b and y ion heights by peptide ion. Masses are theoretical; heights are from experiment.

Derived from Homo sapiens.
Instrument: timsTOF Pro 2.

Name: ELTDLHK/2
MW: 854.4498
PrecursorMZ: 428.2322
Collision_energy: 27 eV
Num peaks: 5
284.172 27 y2
512.283 25 y4
613.330 100 y5
709.352 32 b6
726.414 17 y6

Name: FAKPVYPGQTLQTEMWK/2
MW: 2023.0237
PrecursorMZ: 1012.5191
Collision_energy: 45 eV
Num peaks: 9
347.208 73 b3
543.329 83 b5
593.275 27 y4
706.392 92 b6
935.466 63 y7
1318.646 23 y11
1330.715 100 b12
1481.709 70 y12
1677.831 30 y14

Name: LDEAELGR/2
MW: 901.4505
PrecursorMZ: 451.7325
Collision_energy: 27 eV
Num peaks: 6
229.118 47 b2
345.224 100 y3
474.267 57 y4
671.325 60 b6
674.347 93 y6
789.374 57 y7

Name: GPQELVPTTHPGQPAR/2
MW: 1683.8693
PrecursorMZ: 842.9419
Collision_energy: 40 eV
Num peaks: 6
343.209 84 y3
624.335 72 b6
625.342 55 y6
762.401 100 y7
1061.549 71 y10
1160.617 48 y11

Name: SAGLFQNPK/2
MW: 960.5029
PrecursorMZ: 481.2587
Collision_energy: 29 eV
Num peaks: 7
358.208 83 y3
486.267 100 y4
633.336 67 y5
718.352 53 b7
746.420 78 y6
803.441 94 y7
874.478 25 y8

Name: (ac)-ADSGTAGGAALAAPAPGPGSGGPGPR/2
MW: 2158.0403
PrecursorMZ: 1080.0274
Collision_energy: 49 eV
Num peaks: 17
426.246 98 y4
474.183 100 b5
483.267 51 y5
540.289 75 y6
659.263 15 b8
730.300 87 b9
781.395 49 y9
801.337 52 b10
838.417 83 y10
914.421 40 b11
935.469 72 y11
985.458 69 b12
1056.496 8 b13
1103.559 81 y13
1174.596 82 y14
1245.633 28 y15
1429.755 49 y17

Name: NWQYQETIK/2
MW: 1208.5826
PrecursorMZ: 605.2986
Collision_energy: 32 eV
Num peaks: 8
301.130 57 b2
429.188 60 b3
490.287 67 y4
618.346 74 y5
781.409 100 y6
849.353 22 b6
909.468 32 y7
1095.547 35 y8

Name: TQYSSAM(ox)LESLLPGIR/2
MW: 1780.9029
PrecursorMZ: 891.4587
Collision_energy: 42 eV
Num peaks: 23
230.114 50 b2
345.224 28 y3
393.177 48 b3
442.277 100 y4
480.209 60 b4
555.361 50 y5
567.241 45 b5
638.278 23 b6
668.445 22 y6
755.477 54 y7
785.313 38 b7
884.520 44 y8
898.398 17 b8
997.604 60 y9
1027.440 47 b9
1144.639 44 y10
1215.677 5 y11
1227.556 30 b11
1302.709 8 y12
1340.640 49 b12
1389.741 30 y13
1552.804 5 y14
1607.799 16 b15

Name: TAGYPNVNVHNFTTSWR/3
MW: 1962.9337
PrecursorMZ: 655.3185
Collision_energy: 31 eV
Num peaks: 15
230.114 79 b3
393.177 35 b4
524.752 42 y8++
680.841 44 y11++
703.341 22 b7
737.863 57 y12++
786.389 100 y13++
797.394 27 y6
867.921 36 y14++
896.432 64 y15++
911.437 34 y7
931.950 48 y16++
1048.496 40 y8
1147.564 28 y9
1261.607 33 y10

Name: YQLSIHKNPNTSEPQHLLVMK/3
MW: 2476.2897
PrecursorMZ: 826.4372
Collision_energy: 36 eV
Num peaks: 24
292.129 62 b2
405.213 78 b3
483.284 85 y8++
492.245 78 b4
547.805 61 y9++
591.321 68 y10++
605.329 54 b5
648.838 75 b11++
692.354 100 b12++
747.393 86 y13++
756.876 67 b13++
804.414 51 y14++
936.991 75 y16++
937.961 89 b16++
965.560 42 y8
984.526 42 b8
993.533 81 y17++
994.503 76 b17++
1093.591 98 y19++
1094.603 62 y9
1100.579 55 b19++
1166.099 60 b20++
1181.635 64 y10
1493.778 35 y13